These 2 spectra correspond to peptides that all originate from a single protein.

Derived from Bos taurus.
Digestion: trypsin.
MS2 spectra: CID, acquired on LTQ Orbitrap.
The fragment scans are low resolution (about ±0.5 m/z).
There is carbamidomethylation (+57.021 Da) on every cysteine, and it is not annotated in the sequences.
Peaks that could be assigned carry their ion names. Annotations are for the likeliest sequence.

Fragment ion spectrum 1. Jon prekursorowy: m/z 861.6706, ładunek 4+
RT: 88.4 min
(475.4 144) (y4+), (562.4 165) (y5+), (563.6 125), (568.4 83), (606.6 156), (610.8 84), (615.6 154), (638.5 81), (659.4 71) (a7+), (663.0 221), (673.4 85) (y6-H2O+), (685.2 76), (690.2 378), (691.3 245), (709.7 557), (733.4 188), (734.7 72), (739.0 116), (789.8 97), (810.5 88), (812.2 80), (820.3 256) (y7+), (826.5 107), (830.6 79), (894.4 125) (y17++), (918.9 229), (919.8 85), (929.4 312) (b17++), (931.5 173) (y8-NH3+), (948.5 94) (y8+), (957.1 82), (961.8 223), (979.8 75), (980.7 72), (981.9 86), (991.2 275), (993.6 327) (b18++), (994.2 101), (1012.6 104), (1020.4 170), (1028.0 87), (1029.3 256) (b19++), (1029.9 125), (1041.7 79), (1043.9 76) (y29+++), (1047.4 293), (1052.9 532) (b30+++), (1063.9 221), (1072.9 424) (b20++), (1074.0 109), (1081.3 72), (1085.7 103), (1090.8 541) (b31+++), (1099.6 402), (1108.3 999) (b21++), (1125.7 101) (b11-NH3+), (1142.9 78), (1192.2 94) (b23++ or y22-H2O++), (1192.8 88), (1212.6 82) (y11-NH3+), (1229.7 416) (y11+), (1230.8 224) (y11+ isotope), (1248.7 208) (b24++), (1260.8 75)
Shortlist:
1. RGTVEGSVQEVQEEKEAEASAPALQEESSVNR (confidence 0.99)

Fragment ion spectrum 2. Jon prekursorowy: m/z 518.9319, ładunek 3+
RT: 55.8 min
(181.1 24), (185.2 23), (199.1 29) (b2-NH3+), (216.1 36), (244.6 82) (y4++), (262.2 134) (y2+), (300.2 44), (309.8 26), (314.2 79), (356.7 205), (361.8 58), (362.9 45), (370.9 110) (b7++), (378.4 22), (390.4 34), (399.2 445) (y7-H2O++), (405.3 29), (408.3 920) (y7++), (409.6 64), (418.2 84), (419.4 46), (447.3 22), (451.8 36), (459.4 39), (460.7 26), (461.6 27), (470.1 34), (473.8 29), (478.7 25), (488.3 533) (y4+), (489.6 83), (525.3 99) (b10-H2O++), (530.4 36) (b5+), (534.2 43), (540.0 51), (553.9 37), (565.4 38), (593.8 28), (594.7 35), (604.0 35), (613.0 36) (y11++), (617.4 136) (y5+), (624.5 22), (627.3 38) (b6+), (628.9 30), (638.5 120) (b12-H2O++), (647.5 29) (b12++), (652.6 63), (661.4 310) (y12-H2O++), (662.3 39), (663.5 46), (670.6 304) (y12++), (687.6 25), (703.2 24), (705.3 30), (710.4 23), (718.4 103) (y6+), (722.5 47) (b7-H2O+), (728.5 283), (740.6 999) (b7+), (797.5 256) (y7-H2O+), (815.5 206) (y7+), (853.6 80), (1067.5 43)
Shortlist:
1. SQDKAPLPTEPESR (confidence 0.99)

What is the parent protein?
PHD finger protein 24 (PHF24, E1BJ48).

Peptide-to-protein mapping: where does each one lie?
RGTVEGSVQEVQEEKEAEASAPALQEESSVNR (75-106), SQDKAPLPTEPESR (386-399).

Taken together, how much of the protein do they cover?
46 out of 430 residues (11%).